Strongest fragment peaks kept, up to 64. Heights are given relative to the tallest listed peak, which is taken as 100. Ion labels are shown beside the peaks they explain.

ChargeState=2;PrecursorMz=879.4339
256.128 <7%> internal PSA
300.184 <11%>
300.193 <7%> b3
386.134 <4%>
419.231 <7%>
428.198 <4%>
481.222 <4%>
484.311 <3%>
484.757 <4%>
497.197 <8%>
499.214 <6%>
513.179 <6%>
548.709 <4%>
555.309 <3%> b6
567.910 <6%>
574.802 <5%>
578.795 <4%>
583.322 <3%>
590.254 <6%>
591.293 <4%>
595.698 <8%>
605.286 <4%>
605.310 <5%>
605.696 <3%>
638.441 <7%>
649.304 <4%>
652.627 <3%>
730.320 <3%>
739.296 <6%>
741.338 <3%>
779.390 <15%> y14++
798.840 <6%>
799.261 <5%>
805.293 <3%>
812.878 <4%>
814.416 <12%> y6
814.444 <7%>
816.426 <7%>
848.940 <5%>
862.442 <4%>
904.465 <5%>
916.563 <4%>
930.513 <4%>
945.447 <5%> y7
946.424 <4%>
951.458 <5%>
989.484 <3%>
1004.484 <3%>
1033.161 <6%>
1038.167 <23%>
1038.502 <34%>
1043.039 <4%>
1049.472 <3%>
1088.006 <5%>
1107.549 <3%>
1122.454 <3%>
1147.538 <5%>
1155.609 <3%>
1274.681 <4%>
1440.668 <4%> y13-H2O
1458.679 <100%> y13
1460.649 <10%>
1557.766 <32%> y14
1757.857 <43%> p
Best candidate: SIVPSANSGMPLWQDR
Estimated probability: 0.90
PTMs: none
Theoretical neutral mass: 1756.8567 Da
Mass error: -1.9 ppm
Share of listed intensity explained: 43%
Cleavages seen: 5 of 15
Taxon: Caulobacter vibrioides
Order taken from the database: S1-I2, P4-A6, N7-G9, P11-R16

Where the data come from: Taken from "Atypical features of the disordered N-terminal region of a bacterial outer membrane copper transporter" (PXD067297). The biological material was derived from Caulobacter vibrioides NA1000. Proteins were subjected to digestion with trypsin. Tandem mass spectra were obtained on timsTOF Pro.